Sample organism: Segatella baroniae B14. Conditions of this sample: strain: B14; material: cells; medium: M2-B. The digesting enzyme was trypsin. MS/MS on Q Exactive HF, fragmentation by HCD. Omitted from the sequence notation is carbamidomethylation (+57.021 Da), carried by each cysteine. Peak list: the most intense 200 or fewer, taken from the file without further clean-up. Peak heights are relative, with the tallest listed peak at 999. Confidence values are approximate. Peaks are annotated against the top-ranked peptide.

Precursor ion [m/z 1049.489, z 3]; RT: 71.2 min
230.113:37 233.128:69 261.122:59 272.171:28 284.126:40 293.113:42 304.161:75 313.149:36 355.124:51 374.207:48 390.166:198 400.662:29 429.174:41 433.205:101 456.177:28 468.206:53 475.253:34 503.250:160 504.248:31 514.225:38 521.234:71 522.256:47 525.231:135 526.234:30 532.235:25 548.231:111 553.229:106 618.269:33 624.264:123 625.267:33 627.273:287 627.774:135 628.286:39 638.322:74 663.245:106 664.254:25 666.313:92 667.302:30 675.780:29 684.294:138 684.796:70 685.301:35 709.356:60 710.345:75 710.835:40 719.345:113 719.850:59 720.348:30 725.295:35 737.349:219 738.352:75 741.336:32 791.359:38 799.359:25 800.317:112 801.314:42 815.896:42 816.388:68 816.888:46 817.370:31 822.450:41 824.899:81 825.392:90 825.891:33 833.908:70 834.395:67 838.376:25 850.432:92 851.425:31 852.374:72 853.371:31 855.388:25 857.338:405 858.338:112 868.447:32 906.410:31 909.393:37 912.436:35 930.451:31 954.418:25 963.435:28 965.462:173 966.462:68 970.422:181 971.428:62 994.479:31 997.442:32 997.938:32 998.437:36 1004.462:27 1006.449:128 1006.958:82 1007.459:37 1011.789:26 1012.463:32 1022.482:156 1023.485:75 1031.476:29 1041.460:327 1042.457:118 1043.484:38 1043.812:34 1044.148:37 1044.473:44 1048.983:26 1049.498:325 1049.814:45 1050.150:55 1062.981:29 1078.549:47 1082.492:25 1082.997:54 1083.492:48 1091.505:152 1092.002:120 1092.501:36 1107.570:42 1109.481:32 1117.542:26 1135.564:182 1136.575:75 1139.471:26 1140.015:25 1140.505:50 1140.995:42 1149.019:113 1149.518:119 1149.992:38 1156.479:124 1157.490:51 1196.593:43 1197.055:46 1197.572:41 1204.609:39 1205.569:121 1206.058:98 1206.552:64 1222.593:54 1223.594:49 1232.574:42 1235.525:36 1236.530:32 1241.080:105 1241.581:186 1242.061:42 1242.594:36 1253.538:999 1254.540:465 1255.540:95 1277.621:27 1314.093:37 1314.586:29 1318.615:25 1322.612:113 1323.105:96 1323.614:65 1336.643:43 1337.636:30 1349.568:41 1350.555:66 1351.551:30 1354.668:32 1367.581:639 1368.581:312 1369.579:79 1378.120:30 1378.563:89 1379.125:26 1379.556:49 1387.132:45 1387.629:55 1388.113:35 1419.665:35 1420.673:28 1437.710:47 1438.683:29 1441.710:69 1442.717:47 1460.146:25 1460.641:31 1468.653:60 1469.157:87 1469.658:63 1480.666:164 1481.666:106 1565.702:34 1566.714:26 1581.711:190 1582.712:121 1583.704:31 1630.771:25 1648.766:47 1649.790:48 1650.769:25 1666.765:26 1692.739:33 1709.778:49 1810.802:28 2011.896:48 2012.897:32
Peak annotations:
304.161: y2
433.205: y3
548.231: y4
800.317: y6
400.662: y6++
857.338: y7
429.174: y7++
970.422: y8
1041.460: y9
521.234: y9++
1156.479: y10
1253.538: y11
627.273: y11++
1367.581: y12
684.294: y12++
1480.666: y13
1581.711: y14
791.359: y14++
1709.778: y15
855.388: y15++
2011.896: y18
1006.449: y18++
1091.505: y20++
1149.019: y21++
1205.569: y22++
1241.080: y23++
1322.612: y24++
1387.132: y25++
1468.653: y26++
1011.789: y27+++
374.207: b3
503.250: b4
666.313: b5
737.349: b6
850.432: b7
965.462: b8
1022.482: b9
1135.564: b10
1222.593: b11
1336.643: b12
1235.525: y11-H2O
618.269: y11-H2O++
1349.568: y12-H2O
1350.555: y12-NH3
675.780: y12-NH3++
1692.739: y15-NH3
954.418: y17-NH3++
997.442: y18-H2O++
1082.492: y20-H2O++
1082.997: y20-NH3++
1140.015: y21-H2O++
1140.505: y21-NH3++
1197.055: y22-NH3++
1232.574: y23-NH3++
1314.093: y24-NH3++
1378.120: y25-H2O++
1460.146: y26-NH3++
719.345: b6-H2O
475.253: a4
638.322: a5
709.356: a6
1107.570: a10
1043.484: precursor-H2O+++
230.113: TQ internal
233.128: PY-CO internal
261.122: PY internal
284.126: PDA internal
293.113: YE internal
390.166: PYE internal
456.177: YEY internal
553.229: PYEY internal
624.264: PYEYA internal
625.267: PYEYA internal M+1
627.774: y11++ M+1
684.796: y12++ M+1
685.301: y12++ M+2
720.348: b6-H2O M+1
738.352: b6 M+1
801.314: y6 M+1
858.338: y7 M+1
966.462: b8 M+1
971.428: y8 M+1
997.938: y18-H2O++ M+1
998.437: y18-H2O++ M+2
1006.958: y18++ M+1
1007.459: y18++ M+2
1023.485: b9 M+1
1042.457: y9 M+1
1043.812: precursor-H2O+++ M+1
1044.148: precursor-H2O+++ M+2
1044.473: precursor-H2O+++ M+3
1083.492: y20-NH3++ M+1
1092.002: y20++ M+1
1092.501: y20++ M+2
1136.575: b10 M+1
1149.518: y21++ M+1
1157.490: y10 M+1
1223.594: b11 M+1
1236.530: y11-H2O M+1
1241.581: y23++ M+1
1254.540: y11 M+1
1255.540: y11 M+2
1314.586: y24-NH3++ M+1
1323.105: y24++ M+1
1323.614: y24++ M+2
1337.636: b12 M+1
1351.551: y12-NH3 M+1
1368.581: y12 M+1
1369.579: y12 M+2
1387.629: y25++ M+1
1460.641: y26-NH3++ M+1
1469.157: y26++ M+1
1469.658: y26++ M+2
1481.666: y13 M+1
1582.712: y14 M+1
1583.704: y14 M+2
2012.897: y18 M+1
Peptide call: LPYEYALDGISNTQTINPDALGHDDEER (confidence 95%)
Elemental formula: C135H204N36O51
Bonds covered: 25 of 27
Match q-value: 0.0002
Source protein: Formate acetyltransferase (pflB, D8E078)
Protein's organism: Segatella baroniae
Precursor neutral mass: 3145.445 Da